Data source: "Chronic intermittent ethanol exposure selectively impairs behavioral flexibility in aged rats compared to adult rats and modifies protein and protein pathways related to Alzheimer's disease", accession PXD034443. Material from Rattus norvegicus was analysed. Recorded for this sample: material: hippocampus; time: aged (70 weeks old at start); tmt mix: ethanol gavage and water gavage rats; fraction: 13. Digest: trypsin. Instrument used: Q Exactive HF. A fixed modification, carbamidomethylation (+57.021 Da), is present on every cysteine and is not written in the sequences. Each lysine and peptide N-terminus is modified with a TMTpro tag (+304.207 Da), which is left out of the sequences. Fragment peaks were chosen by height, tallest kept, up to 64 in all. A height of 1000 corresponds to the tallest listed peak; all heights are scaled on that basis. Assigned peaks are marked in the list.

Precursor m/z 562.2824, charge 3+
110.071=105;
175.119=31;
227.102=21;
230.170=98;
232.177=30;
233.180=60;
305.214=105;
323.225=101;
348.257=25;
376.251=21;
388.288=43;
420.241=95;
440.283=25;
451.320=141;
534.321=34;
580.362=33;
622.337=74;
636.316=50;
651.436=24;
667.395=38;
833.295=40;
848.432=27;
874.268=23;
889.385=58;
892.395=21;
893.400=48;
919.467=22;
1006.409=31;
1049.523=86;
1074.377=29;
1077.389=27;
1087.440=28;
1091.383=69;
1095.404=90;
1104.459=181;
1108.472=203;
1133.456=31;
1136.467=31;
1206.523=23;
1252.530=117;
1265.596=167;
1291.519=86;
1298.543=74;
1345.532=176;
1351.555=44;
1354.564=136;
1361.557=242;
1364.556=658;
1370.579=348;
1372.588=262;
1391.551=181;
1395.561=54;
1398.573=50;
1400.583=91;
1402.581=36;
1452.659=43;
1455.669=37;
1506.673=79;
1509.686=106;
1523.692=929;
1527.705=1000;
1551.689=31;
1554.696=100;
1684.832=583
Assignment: none found
Neutral mass: 1683.825 Da